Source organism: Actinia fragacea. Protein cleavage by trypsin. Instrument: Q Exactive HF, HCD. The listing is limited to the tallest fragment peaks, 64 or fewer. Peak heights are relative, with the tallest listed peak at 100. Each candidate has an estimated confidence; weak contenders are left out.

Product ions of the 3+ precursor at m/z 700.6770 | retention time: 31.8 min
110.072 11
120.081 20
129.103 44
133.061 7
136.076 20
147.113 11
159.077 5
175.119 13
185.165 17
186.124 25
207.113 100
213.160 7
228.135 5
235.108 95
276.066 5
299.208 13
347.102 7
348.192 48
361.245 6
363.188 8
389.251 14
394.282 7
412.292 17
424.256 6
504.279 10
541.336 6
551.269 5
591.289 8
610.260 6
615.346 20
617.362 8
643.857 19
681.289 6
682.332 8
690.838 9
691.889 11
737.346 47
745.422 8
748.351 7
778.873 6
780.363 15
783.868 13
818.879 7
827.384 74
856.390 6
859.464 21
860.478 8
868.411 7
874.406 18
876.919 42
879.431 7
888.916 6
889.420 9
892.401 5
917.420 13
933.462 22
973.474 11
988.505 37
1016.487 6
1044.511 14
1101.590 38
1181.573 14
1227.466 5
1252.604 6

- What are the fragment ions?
  147.113 y1+
363.188 y3+
737.346 y6+
874.406 y7+
973.474 y8+
1044.511 y9+
1181.573 y10+
591.289 y10++
1252.604 y11+
690.838 y12++
748.351 y13++
783.868 y14++
827.384 y15++
876.919 y16++
933.462 y17++
235.108 b2+
348.192 b3+
129.103 y1-H2O+
856.390 y7-H2O+
818.879 y15-NH3++
868.411 y16-NH3++
207.113 a2+
159.077 internal SA
185.165 internal LV-CO
213.160 internal LV
110.072 immonium H
120.081 immonium F
136.076 immonium Y

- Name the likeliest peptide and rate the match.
  SFLVSADQAHAVHPNYSEK
Est. probability: 99%
Likely also present: IGKLENQIDTLR [z=2] - y1+ 175.119, b3+ 299.208, y3+ 389.251, b4+ 412.292, y4+ 504.279, b5+ 541.336, y5+ 617.362, y6+ 745.422, y7+ 859.464, y8+ 988.505, y9+ 1101.590